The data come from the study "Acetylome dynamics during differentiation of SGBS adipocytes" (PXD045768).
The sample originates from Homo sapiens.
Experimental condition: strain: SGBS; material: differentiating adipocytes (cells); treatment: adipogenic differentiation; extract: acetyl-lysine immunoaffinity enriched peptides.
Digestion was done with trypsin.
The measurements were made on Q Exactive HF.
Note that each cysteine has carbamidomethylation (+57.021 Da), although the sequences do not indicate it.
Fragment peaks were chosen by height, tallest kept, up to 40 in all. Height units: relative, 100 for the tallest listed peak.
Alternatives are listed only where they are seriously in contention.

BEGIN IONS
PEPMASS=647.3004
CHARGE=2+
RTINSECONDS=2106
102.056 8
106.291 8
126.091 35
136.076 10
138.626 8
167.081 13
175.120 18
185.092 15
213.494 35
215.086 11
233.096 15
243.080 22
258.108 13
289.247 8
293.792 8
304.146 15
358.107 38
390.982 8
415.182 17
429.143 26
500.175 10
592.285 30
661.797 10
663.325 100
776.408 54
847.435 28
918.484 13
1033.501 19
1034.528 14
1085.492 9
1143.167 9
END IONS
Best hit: EMDAAIASCK[Acetyl]R (0.99)
Elemental formula: C51H88N16O19S2
Monoisotopic mass: 1292.5853 Da
Matched intensity: 68%
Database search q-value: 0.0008
Protein match: Methylmalonate-semialdehyde/malonate-semialdehyde dehydrogenase [acylating], mitochondrial (ALDH6A1, Q02252)
Species: Homo sapiens
Order not shown by the fragments: E1-M2, S8-K10
Ion assignments: y1 175.120, y4 592.285, y5 663.325, y6 776.408, y7 847.435, y8 918.484, y9 1033.501, b2-H2O 243.080, b3-H2O 358.107, b4-H2O 429.143, b5-H2O 500.175, a1 102.056, a2 233.096, int. DAA 258.108, immonium K(ac)-NH3 126.091